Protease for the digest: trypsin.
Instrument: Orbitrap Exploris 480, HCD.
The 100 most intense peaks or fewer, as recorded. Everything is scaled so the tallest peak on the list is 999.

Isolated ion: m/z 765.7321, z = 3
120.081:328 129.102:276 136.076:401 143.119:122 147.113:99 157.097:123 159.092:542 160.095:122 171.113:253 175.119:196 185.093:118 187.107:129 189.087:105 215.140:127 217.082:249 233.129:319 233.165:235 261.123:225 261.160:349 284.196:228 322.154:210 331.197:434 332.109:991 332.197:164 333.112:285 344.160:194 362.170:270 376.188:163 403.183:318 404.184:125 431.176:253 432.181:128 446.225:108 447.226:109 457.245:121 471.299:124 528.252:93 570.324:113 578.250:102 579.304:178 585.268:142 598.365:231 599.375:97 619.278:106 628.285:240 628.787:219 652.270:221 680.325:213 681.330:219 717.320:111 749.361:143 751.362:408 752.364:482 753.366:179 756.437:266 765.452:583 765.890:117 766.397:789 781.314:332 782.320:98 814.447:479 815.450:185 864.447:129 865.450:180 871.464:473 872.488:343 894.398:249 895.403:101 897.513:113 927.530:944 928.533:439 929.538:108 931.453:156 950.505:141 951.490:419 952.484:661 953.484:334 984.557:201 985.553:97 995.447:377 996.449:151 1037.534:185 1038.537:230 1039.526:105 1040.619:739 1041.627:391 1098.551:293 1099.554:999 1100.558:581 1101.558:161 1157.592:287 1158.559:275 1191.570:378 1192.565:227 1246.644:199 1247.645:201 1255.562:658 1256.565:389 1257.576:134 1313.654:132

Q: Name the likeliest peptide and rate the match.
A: GVDGKPFLIIPYTLETNDM(+15.99)R
Probability: 0.99
Alternative assignments: -

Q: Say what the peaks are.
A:
927.530  b9
1040.619  b10
1255.562  y10
814.447  b8
928.533  b9 isotope
136.076  imm(Y)
1041.627  b10 isotope
1256.565  y10 isotope
1191.570  y10-CH4SO
995.447  y8
781.314  y6
120.081  imm(F)
129.102  a2
362.170  int PYT
894.398  y7
628.285  y10++
1192.565  y10-CH4SO isotope
652.270  y5
628.787  y10++ isotope
322.154  y2
175.119  y1
344.160  int PYT-H2O
815.450  b8 isotope
931.453  y8-CH4SO
996.449  y8 isotope
1257.576  y10 2nd isotope
471.299  int PFLI
157.097  b2
457.245  b5
717.320  y6-CH4SO
929.538  b9 2nd isotope
619.278  y10-H2O++
895.403  y7 isotope
782.320  y6 isotope
Probably co-isolated: TDDVFSIASFDPSK, 2+, precursor 764.86. Ions: y1 147.113, b2 217.082, y3 331.197, b3 332.109, b4 431.176, y4 446.225, b5 578.250, y6 680.325, y7 751.362, y8 864.447, y10 1098.551